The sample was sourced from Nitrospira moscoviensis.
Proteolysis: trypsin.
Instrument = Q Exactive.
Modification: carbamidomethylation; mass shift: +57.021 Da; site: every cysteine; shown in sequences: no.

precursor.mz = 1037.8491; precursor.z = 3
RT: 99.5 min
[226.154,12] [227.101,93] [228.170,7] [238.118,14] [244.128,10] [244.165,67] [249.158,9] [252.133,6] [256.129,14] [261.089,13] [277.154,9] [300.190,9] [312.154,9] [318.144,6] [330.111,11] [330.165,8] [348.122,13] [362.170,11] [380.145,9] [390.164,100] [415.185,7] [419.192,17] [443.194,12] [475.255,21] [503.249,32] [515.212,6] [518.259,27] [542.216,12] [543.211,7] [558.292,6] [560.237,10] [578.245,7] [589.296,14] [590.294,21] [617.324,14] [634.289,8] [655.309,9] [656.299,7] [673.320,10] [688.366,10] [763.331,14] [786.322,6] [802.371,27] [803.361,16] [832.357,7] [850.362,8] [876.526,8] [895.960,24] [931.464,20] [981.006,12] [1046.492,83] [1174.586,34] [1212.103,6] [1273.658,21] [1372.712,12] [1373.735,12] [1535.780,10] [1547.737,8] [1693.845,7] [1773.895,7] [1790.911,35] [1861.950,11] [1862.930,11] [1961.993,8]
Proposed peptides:
1) STPEYIMESIVAPSAYVVKPFPDNTMPK - near certain
Mods: none | Monoisotopic mass: 3110.5344 Da | Matched intensity: 66% | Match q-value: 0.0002 | Protein match: Putative dihem cytochrome c (NITMOv2_3642, A0A0K2GGR8) | Species: Nitrospira moscoviensis | Observed mass: 3110.525 Da | Order not fixed by the main ion series: S1-E4, I6-I10, S14-A15, P20-F21, P22-D23, N24-M26, P27-K28
Peak assignments:
  226.154 y2-H2O
  238.118 internal-APS-H2O
  244.165 y2
  256.129 internal-APS
  300.190 internal-SIV
  312.154 internal-ESI-H2O
  330.111 internal-MES-H2O
  330.165 internal-ESI
  348.122 internal-MES
  390.164 internal-PEY
  415.185 b4
  419.192 internal-PSAY
  503.249 internal-PEYI
  518.259 internal-PSAYV
  560.237 b5-H2O
  578.245 b5
  590.294 y5
  617.324 internal-PSAYVV
  634.289 internal-PEYIM
  673.320 b6-H2O
  763.331 internal-PEYIME
  802.371 y7
  895.960 y16²⁺
  931.464 y17²⁺
  981.006 y18²⁺
  1046.492 y9
  1174.586 y10
  1273.658 y11
  1372.712 y12
  1535.780 y13
  1693.845 y15
  1773.895 y16-NH3
  1790.911 y16
  1861.950 y17